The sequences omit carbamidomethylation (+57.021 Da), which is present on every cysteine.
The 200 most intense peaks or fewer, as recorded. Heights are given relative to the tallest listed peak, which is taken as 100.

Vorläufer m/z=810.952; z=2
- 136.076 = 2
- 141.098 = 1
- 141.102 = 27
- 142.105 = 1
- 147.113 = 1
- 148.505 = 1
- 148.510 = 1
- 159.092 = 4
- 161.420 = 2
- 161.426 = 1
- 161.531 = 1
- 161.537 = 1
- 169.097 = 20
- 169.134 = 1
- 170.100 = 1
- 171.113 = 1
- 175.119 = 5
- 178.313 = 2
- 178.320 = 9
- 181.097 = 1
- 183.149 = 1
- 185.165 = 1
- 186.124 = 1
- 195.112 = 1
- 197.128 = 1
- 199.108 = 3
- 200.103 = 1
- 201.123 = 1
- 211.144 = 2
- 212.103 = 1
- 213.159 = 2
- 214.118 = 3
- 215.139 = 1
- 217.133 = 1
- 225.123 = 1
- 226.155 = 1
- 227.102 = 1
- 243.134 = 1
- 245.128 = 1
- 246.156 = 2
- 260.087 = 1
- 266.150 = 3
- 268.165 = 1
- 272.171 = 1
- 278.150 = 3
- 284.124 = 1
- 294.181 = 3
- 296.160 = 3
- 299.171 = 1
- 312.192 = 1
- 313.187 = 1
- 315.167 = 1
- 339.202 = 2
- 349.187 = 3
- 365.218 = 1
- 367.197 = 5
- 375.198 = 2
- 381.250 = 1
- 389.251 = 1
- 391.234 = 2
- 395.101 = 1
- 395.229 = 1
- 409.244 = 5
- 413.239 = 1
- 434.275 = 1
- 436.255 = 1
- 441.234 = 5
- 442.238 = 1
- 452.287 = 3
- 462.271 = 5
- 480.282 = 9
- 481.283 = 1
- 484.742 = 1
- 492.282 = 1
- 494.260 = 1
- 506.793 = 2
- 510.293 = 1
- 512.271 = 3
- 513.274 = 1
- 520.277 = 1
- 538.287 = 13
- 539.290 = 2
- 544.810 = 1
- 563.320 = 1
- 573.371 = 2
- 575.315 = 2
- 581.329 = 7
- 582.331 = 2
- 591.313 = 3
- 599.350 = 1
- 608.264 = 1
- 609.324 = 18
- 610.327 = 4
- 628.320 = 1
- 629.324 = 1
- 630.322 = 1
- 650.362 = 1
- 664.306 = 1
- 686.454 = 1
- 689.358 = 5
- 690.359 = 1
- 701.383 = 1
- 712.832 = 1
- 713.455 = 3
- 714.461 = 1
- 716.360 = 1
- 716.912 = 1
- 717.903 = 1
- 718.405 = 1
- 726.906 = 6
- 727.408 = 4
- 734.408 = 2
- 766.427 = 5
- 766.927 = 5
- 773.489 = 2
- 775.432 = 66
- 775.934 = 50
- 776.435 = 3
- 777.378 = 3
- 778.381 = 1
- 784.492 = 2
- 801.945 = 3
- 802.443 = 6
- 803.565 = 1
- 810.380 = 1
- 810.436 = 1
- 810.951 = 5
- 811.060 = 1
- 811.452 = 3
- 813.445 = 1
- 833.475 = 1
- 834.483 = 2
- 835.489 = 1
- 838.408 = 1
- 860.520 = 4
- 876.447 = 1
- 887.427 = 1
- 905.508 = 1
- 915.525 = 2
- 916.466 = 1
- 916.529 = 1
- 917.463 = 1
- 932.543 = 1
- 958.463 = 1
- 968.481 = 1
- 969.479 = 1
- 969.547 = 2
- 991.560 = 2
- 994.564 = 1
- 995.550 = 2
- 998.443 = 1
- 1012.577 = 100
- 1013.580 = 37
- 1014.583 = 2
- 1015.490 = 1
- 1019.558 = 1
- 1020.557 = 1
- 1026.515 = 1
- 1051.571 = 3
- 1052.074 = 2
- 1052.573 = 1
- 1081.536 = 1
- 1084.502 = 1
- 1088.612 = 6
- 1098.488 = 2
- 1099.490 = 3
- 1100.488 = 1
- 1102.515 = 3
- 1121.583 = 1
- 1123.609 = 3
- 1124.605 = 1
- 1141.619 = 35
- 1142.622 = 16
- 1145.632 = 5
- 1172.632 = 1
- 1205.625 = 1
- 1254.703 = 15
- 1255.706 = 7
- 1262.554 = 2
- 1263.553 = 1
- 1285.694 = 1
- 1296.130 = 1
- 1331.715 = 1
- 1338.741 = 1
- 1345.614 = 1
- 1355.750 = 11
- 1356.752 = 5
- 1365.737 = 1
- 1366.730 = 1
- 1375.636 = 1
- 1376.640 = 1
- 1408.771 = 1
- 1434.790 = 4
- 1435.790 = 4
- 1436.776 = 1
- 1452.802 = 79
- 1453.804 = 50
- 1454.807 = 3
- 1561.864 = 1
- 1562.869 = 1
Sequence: APPTLEPLLNSIAER (prob. 0.99)
Calculated mass: 1619.8883 Da; Intensity explained: 81%; Bond coverage: 12 of 14; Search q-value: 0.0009; Precursor neutral mass: 1619.889 Da; Termini: one end was not made by the enzyme
Fragment assignments: a2 141.102, a2 iso1 142.105, b2 169.097, b2 iso1 170.100, internal PT-CO 171.113, y1 175.119, internal PT-H2O 181.097, internal PL-CO 183.149, internal PP 195.112, internal TL-H2O 197.128, internal PT 199.108, internal SI 201.123, internal PL 211.144, internal TL 215.139, internal LE-H2O 225.123, internal EP 227.102, internal LE 243.134, b3 266.150, internal PPT-H2O 278.150, internal PTL-H2O 294.181, internal PPT 296.160, internal PTL 312.192, internal LNS 315.167, a4 339.202, b4-H2O 349.187, b4 367.197, y3 375.198, internal PPTL 409.244, internal PTLE 441.234, internal PTLE iso1 442.238, a5 452.287, b5-H2O 462.271, b5 480.282, b5 iso1 481.283, y9 2+ 506.793, internal PPTLE 538.287, internal PPTLE iso1 539.290, y5 575.315, a6 581.329, a6 iso1 582.331, b6-H2O 591.313, b6 609.324, b6 iso1 610.327, y6 689.358, y6 iso1 690.359, y13-H2O 2+ 717.903, y13-H2O 2+ iso1 718.405, y13 2+ 726.906, y13 2+ iso1 727.408, y14-H2O 2+ 766.427, y14-H2O 2+ iso1 766.927, y14 2+ 775.432, y14 2+ iso1 775.934, y14 2+ iso2 776.435, precursor-H2O 2+ 801.945, y7 802.443, precursor 2+ 810.951, precursor 2+ iso1 811.452, y8 915.525, y8 iso1 916.529, b9 932.543, y9-H2O 994.564, y9-NH3 995.550, y9 1012.577, y9 iso1 1013.580, y9 iso2 1014.583, y10-H2O 1123.609, y10-H2O iso1 1124.605, y10 1141.619, y10 iso1 1142.622, y11 1254.703, y11 iso1 1255.706, y12 1355.750, y12 iso1 1356.752, y13-H2O 1434.790, y13-H2O iso1 1435.790, y13 1452.802, y13 iso1 1453.804, y13 iso2 1454.807

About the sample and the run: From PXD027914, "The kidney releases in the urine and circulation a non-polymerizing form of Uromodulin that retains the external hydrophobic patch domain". Sample details: organism: Homo sapiens; method: Orbitrap Fusion Lumos, trypsin digest, EThcD. Cleavage enzyme: trypsin. Spectra were acquired by HCD fragmentation.